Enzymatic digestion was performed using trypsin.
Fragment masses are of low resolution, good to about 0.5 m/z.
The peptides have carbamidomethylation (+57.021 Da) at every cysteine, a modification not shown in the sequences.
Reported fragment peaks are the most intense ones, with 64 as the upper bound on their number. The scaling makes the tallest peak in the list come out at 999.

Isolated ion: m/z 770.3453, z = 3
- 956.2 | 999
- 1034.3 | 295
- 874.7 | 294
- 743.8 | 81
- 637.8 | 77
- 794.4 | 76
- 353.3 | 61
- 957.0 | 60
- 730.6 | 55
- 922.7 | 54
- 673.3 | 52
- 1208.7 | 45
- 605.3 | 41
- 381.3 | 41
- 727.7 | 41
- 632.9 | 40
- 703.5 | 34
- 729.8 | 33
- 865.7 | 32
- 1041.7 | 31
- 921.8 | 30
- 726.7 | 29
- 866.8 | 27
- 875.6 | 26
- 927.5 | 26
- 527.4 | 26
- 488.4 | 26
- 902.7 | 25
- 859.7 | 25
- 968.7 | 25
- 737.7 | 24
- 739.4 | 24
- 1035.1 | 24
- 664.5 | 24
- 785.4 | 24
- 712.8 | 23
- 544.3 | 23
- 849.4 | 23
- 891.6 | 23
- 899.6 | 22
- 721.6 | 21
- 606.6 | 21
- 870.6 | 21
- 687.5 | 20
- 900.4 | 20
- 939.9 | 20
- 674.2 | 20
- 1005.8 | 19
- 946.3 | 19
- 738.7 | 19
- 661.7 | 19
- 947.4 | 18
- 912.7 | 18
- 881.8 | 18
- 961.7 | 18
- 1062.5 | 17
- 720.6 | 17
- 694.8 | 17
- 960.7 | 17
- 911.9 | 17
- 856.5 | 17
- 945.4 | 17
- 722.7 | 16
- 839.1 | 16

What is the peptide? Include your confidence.
EIGVYCELHPFDMDEDAIR
Probability: 99%

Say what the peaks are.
{"y7": 849.4, "y10": 1208.7, "y12^2+": 729.8, "y13^2+": 794.4, "y14^2+": 874.7, "y15^2+": 956.2, "y17^2+": 1034.3, "b4-18": 381.3, "b5-18": 544.3}